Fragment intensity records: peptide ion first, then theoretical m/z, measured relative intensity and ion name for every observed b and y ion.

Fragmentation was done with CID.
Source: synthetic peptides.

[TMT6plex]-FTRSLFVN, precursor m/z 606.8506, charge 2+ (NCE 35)
232.129 2 y2
361.213 5 b4^2
377.239 3 b1
417.755 7 b5^2
491.290 48 b6^2
540.824 100 b7^2
634.387 3 b3
735.415 1 y6
834.503 3 b5
836.462 5 y7
981.572 12 b6
1080.640 6 b7

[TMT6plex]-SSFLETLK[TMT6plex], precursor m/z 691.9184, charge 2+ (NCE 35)
317.202 21 b1
376.276 75 y1
404.234 25 b2
489.360 35 y2
490.305 7 y6^2
533.821 2 y7^2
551.303 53 b3
590.407 100 y3
664.387 56 b4
719.450 60 y4
793.429 92 b5
832.534 56 y5
894.477 42 b6
979.603 39 y6
1007.561 29 b7
1066.635 37 y7

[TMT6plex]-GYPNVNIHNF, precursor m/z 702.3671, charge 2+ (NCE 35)
280.129 5 y2
287.192 1 b1
417.188 28 y3
429.217 1 y7^2
450.255 11 b2
530.272 5 y4
562.806 65 b8^2
619.828 80 b9^2
644.315 7 y5
661.351 11 b4
743.383 2 y6
760.419 14 b5
874.462 32 b6
954.479 8 y8
987.546 100 b7
1124.605 7 b8

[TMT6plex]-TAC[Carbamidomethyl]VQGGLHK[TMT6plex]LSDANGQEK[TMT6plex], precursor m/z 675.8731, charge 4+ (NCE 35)
317.192 2 y3^2
331.218 9 b1
345.703 2 y4^2
376.276 49 y1
402.255 9 b2
438.243 1 y6^2
495.756 9 y7^2
504.290 88 b10^3
505.318 79 y2
539.272 2 y8^2
541.985 67 b11^3
562.286 59 b3
570.996 43 b12^3
577.303 50 b9^2
595.814 6 y9^2
600.012 12 y12^3
609.338 88 b13^3
619.019 12 y13^3
633.377 100 y3
638.027 11 y14^3
661.354 45 b4
680.713 2 y15^3
690.398 84 y4
713.736 5 y16^3
732.725 30 b17^3
755.932 20 b10^2
767.079 27 y17^3
774.443 51 y10^2
775.739 29 b18^3
789.413 18 b5
790.758 14 y18^3
804.441 24 y5
812.474 10 b11^2
842.973 96 y11^2
846.434 10 b6
855.990 4 b12^2
875.478 48 y6
899.515 11 y12^2
903.456 30 b7
913.503 20 b13^2
928.026 15 y13^2
949.022 25 b14^2
956.536 38 y14^2
990.505 11 y7
1006.043 8 b15^2
1016.540 31 b8
1020.566 5 y15^2
1034.554 12 b16^2
1077.537 10 y8
1098.583 1 b17^2
1190.621 9 y9

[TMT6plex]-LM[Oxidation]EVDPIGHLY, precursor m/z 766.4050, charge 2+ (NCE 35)
343.254 2 b1
432.224 4 y3
489.246 6 y4
490.290 4 b2
619.332 100 b3
675.868 65 b10^2
699.382 45 y6
718.401 4 b4
814.409 2 y7
833.428 69 b5
913.478 1 y8
930.480 1 b6
1042.520 2 y9
1043.564 21 b7
1100.586 26 b8
1237.645 2 b9

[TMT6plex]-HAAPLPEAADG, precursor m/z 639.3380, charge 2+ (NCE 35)
333.140 1 y4
360.224 2 b5^2
367.229 2 b1
408.750 2 b6^2
438.266 6 b2
473.271 19 b7^2
509.303 100 b3
544.309 43 b9^2
559.236 41 y6
601.822 82 b10^2
606.356 2 b4
719.440 79 b5
769.373 16 y8
840.410 3 y9
911.447 1 y10
945.536 5 b7
1016.573 2 b8

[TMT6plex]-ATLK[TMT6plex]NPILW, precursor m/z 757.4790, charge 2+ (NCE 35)
301.207 3 b1
318.181 2 y2
402.255 3 b2
436.802 7 b4^2
493.824 38 b5^2
515.339 2 b3
528.318 6 y4
542.350 28 b6^2
598.892 100 b7^2
655.434 97 b8^2
872.597 6 b4
986.640 13 b5
999.619 4 y6
1112.703 3 y7
1196.777 3 b7
1213.751 6 y8

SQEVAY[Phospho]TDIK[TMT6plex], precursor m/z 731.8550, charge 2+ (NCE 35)
216.098 7 b2
345.140 24 b3
376.276 64 y1
444.209 26 b4
474.736 2 y5^2
489.360 26 y2
510.254 9 y6^2
515.246 14 b5
559.788 12 y7^2
604.387 28 y3
624.310 29 y8^2
688.339 11 y9^2
705.434 77 y4
758.276 21 b6
859.323 9 b7
948.464 54 y5
974.350 15 b8
1019.501 100 y6
1087.434 31 b9
1118.570 34 y7
1247.612 6 y8

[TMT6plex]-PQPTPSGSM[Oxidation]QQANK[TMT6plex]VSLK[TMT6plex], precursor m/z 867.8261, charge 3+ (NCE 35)
455.282 100 b2
576.392 50 y3
653.382 50 b4
981.520 50 b8
1013.543 50 b15^2
1074.098 100 y16^2

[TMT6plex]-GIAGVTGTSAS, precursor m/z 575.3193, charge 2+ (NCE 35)
400.276 6 b2
422.188 6 y5
471.313 3 b3
523.236 100 y6
627.403 33 b5
679.326 3 y8
728.450 12 b6
785.472 3 b7
886.520 18 b8
973.552 9 b9

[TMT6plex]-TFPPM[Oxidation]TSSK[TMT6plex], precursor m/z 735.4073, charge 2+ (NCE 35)
331.218 37 b1
376.276 9 y1
448.241 4 y6^2
463.308 7 y2
478.286 95 b2
496.768 32 y7^2
550.340 12 y3
570.302 9 y8^2
575.339 6 b3
651.387 13 y4
672.392 2 b4
798.423 3 y5
819.427 2 b5
895.476 16 y6
920.475 2 b6
992.528 100 y7
1007.507 1 b7
1094.539 2 b8
1139.597 20 y8

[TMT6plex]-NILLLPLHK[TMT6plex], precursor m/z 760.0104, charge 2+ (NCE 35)
344.213 15 b1
376.276 18 y1
457.297 20 b2
513.335 16 y2
531.865 2 y7^2
570.381 35 b3
572.376 2 b8^2
588.408 1 y8^2
626.419 4 y3
683.465 61 b4
723.471 100 y4
796.549 59 b5
836.556 28 y5
893.602 1 b6
949.640 19 y6
1006.686 6 b7
1062.724 19 y7
1143.745 6 b8
1175.808 7 y8